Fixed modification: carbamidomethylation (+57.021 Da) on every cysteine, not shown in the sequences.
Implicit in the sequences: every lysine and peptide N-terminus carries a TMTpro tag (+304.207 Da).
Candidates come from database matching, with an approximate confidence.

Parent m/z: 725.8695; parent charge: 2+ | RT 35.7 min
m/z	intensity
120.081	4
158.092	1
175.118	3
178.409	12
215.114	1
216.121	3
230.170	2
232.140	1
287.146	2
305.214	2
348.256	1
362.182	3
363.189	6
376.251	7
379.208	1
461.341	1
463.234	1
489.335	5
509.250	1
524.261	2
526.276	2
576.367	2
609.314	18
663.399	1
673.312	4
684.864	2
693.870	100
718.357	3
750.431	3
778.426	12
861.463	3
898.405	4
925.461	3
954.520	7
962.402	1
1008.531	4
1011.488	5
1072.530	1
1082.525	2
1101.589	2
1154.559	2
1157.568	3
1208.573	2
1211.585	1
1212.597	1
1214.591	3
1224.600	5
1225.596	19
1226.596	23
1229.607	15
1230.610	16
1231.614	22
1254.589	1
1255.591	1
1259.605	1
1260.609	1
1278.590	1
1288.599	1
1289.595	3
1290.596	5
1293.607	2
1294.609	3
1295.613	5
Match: AISSDM[Oxidation]FFGR (0.99)
Mods: oxidation on M6
Formula: C58[13C]7H100N14[15N]2O19S
Calculated monoisotopic mass: 1449.7247 Da
Source protein: ADP-ribosylation factor GTPase-activating protein 2 (ARFGAP2, Q8N6H7)
Residues: 430-439
Stretches of unproven order: none
Peak annotations: 120.08 immonium F | 158.09 y1-NH3 | 175.12 y1 | 215.11 y2-NH3 | 232.14 y2 | 305.21 whole tag | 348.26 a1 | 362.18 y3-NH3 | 376.25 b1 | 379.21 y3 | 461.34 a2 | 489.34 b2 | 509.25 y4-NH3 | 526.28 y4 | 576.37 b3 | 609.31 y5-CH4SO | 663.40 b4 | 673.31 y5 | 693.87 precursor-CH4SO++ | 750.43 a5 | 778.43 b5 | 861.46 b6-CH4SO | 898.41 y8-CH4SO | 925.46 b6 | 962.40 y8 | 1008.53 b7-CH4SO | 1011.49 y9-CH4SO | 1072.53 b7

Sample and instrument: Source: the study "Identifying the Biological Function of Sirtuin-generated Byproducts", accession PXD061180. The sample derives from Homo sapiens. Experimental condition: strain: HCT116; material: cell lysate; extract: soluble fraction after 48-58 °C heat gradient; multiplexed treatments: water control, O-acetyl-ADP-ribose, ADP-ribose, nicotinamide, NAD, AMP (1 mM each). The digesting enzyme was trypsin. The instrument was Orbitrap Fusion Lumos, and the fragmentation method was HCD.